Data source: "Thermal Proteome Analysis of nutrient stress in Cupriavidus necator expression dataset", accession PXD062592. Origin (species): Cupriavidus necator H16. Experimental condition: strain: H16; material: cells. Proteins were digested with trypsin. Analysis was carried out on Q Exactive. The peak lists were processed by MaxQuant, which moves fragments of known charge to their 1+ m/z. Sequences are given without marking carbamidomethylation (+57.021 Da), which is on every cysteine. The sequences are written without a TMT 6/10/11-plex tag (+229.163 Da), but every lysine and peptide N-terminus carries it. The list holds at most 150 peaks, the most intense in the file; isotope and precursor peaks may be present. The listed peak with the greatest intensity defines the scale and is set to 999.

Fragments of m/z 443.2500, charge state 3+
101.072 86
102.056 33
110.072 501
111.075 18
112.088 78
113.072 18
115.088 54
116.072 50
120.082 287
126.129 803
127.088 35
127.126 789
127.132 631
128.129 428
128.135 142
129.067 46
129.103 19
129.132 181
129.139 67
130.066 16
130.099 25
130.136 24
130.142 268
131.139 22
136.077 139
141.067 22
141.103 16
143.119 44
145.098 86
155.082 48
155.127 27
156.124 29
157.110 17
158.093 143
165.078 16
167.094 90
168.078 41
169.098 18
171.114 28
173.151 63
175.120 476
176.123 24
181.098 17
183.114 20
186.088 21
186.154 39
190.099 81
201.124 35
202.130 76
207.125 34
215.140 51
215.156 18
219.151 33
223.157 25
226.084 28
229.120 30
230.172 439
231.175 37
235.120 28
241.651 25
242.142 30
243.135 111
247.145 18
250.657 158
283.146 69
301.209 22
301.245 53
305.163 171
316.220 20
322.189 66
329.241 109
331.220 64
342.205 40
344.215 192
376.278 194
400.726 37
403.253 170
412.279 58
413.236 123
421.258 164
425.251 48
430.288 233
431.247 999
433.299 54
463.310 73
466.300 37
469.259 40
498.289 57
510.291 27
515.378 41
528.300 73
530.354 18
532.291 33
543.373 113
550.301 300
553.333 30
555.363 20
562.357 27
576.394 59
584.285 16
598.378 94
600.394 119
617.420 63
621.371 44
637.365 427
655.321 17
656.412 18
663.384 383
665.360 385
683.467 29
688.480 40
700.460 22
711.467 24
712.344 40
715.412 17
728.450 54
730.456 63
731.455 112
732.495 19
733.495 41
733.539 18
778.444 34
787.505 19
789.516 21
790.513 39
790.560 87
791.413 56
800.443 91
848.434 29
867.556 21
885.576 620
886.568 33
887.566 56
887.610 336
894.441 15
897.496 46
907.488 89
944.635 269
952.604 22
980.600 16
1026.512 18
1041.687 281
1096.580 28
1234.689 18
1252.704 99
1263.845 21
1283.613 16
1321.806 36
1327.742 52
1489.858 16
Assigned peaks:
m/z 102.056: immonium E
m/z 110.072: immonium H
m/z 111.075: immonium H 13C
m/z 112.088: immonium R-NH3
m/z 120.082: immonium F
m/z 126.129: reporter ion
m/z 127.126: reporter ion
m/z 127.132: reporter ion
m/z 128.129: reporter ion
m/z 128.135: reporter ion
m/z 129.132: reporter ion
m/z 129.139: reporter ion
m/z 130.136: reporter ion
m/z 130.142: reporter ion
m/z 131.139: reporter ion
m/z 157.110: y1-H2O
m/z 158.093: y1-NH3
m/z 175.120: y1
m/z 176.123: y1 13C
m/z 201.124: internal-EV-CO
m/z 207.125: internal-PH-CO
m/z 215.140: internal-LE-CO
m/z 219.151: internal-VF-CO
m/z 229.120: internal-EV
m/z 230.172: cleaved tag
m/z 231.175: cleaved tag 13C
m/z 235.120: internal-PH
m/z 243.135: internal-LE
m/z 247.145: internal-VF
m/z 305.163: y2-NH3
m/z 316.220: a1
m/z 322.189: y2
m/z 342.205: internal-LEV
m/z 344.215: b1
m/z 400.726: y6++
m/z 403.253: a2
m/z 413.236: b2-H2O
m/z 421.258: y3
m/z 431.247: b2
m/z 510.291: b3-H2O
m/z 528.300: b3
m/z 532.291: y4-H2O
m/z 550.301: y4
m/z 637.365: a4
m/z 663.384: y5
m/z 665.360: b4
m/z 778.444: b5
m/z 800.443: y6
m/z 897.496: y7
m/z 907.488: b6
m/z 1327.742: prec
Assignment: NSPHLEVFR
P(correct): 99%
Alternative assignments: none close
Modifications: only the fixed ones; Monoisotopic mass: 1326.7247 Da; Matched intensity: 62%; Bonds covered: 8 of 8; Source protein: Chaperone protein HtpG (htpG, Q0K8D7); Location: 452-460; Organism: Cupriavidus necator; Residues whose order the peaks leave open: none